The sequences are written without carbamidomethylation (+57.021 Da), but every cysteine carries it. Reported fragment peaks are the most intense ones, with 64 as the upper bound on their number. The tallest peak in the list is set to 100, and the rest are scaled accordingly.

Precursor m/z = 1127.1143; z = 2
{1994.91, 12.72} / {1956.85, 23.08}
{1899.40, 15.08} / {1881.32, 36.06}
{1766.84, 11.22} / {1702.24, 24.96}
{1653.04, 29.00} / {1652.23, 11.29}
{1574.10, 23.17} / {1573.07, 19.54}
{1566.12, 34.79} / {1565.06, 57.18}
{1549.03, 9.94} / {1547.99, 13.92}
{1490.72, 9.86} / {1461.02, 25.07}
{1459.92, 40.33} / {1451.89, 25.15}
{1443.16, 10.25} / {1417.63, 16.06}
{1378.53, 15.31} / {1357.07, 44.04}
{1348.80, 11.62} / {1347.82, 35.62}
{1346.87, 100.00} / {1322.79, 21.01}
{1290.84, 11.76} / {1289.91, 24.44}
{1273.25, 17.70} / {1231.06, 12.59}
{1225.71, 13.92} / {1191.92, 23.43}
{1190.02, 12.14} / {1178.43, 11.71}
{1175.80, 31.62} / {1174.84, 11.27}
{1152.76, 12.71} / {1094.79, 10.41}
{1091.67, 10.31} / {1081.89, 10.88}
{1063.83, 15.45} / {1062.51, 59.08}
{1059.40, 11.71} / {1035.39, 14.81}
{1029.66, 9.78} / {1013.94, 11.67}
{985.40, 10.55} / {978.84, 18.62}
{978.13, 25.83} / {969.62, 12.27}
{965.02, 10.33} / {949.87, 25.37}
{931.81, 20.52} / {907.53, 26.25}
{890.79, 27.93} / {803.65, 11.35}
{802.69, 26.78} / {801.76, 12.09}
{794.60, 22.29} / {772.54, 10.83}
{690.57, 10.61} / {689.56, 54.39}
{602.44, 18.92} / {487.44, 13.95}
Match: NLAGPVEIIGNIMEISN[+0.9840]LLNK
Reliability: 0.85
Lower-ranked matches: NLAGPVEIIGNIMEISNLLN[+0.9840]K (0.15)
The doubt is over which residue is modified.
PTMs: deamidation on N17; Elemental formula: C99H169N25O32S; Calculated mass: 2252.2086 Da; Intensity explained: 66%; Backbone bonds with an ion: 15 of 20; From protein: SH3 and PX domain-containing protein 2A (SH3PXD2A, Q5TCZ1); Taxon: Homo sapiens
What each peak is under the best match:
{1994.91, 12.72} (?) / {1956.85, 23.08} (?)
{1899.40, 15.08} (?) / {1881.32, 36.06} (?)
{1766.84, 11.22} (?) / {1702.24, 24.96} (y15)
{1653.04, 29.00} (?) / {1652.23, 11.29} (b16)
{1574.10, 23.17} (y14 isotope) / {1573.07, 19.54} (y14)
{1566.12, 34.79} (b15 isotope) / {1565.06, 57.18} (b15)
{1549.03, 9.94} (b15-NH3 isotope) / {1547.99, 13.92} (b15-NH3)
{1490.72, 9.86} (?) / {1461.02, 25.07} (y13 isotope)
{1459.92, 40.33} (y13) / {1451.89, 25.15} (b14)
{1443.16, 10.25} (?) / {1417.63, 16.06} (?)
{1378.53, 15.31} (?) / {1357.07, 44.04} (?)
{1348.80, 11.62} (?) / {1347.82, 35.62} (y12 isotope)
{1346.87, 100.00} (y12) / {1322.79, 21.01} (b13)
{1290.84, 11.76} (y11 isotope) / {1289.91, 24.44} (y11)
{1273.25, 17.70} (?) / {1231.06, 12.59} (?)
{1225.71, 13.92} (?) / {1191.92, 23.43} (b12)
{1190.02, 12.14} (?) / {1178.43, 11.71} (?)
{1175.80, 31.62} (y10) / {1174.84, 11.27} (b12-NH3)
{1152.76, 12.71} (?) / {1094.79, 10.41} (?)
{1091.67, 10.31} (?) / {1081.89, 10.88} (?)
{1063.83, 15.45} (?) / {1062.51, 59.08} (y9)
{1059.40, 11.71} (?) / {1035.39, 14.81} (?)
{1029.66, 9.78} (?) / {1013.94, 11.67} (y19++)
{985.40, 10.55} (?) / {978.84, 18.62} (?)
{978.13, 25.83} (y18++) / {969.62, 12.27} (?)
{965.02, 10.33} (?) / {949.87, 25.37} (y17++)
{931.81, 20.52} (y8) / {907.53, 26.25} (b9)
{890.79, 27.93} (b9-NH3) / {803.65, 11.35} (y7 isotope)
{802.69, 26.78} (y7) / {801.76, 12.09} (?)
{794.60, 22.29} (b8) / {772.54, 10.83} (?)
{690.57, 10.61} (y6 isotope) / {689.56, 54.39} (y6)
{602.44, 18.92} (y5) / {487.44, 13.95} (y4)

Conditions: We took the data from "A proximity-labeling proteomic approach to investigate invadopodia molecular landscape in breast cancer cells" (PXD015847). Taxon: Homo sapiens. The sample: strain: MDA-MB-231; material: cells; extract: avidin pulldown of biotinylated proteins. Protease used: trypsin. The measurements were made on LTQ Orbitrap Velos. Low-resolution MS/MS; allow 0.5 m/z on fragment masses.